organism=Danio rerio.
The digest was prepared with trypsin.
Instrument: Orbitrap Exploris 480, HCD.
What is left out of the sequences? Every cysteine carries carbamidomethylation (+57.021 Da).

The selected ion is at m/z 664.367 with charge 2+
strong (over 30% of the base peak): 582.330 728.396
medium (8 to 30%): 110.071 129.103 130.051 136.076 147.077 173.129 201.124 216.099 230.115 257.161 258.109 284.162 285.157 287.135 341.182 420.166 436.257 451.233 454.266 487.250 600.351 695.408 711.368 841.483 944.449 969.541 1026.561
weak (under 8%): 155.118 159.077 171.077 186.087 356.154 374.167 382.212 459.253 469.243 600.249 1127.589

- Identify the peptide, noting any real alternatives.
  LSTGGALPDKLQQ
Estimated probability: 99%

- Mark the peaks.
  147.08 [y1 +Q] | 728.40 [y6] | 841.48 [y7 +L] | 969.54 [y9 +GA] | 1026.56 [y10 +G] | 201.12 [b2 +LS] | 487.25 [b6] | 130.05 [y1-NH3] | 258.11 [y2-NH3] | 711.37 [y6-NH3] | 284.16 [b3-H2O] | 341.18 [b4-H2O] | 469.24 [b6-H2O] | 582.33 [b7-H2O] | 173.13 [a2] | 159.08 [internal-TG] | 186.09 [internal-GGA] | 216.10 [internal-TGG] | 287.14 [internal-TGGA] | 454.27 [internal-LPDK]

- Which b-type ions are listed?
  b2 and b6.

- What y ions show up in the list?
  y1, y6, y7, y9 and y10.

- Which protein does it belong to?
  Elastase 3 like isoform X1 (ela3l, A0A8M9QDY3), residues 163 to 175.

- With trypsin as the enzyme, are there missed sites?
  1, after K10.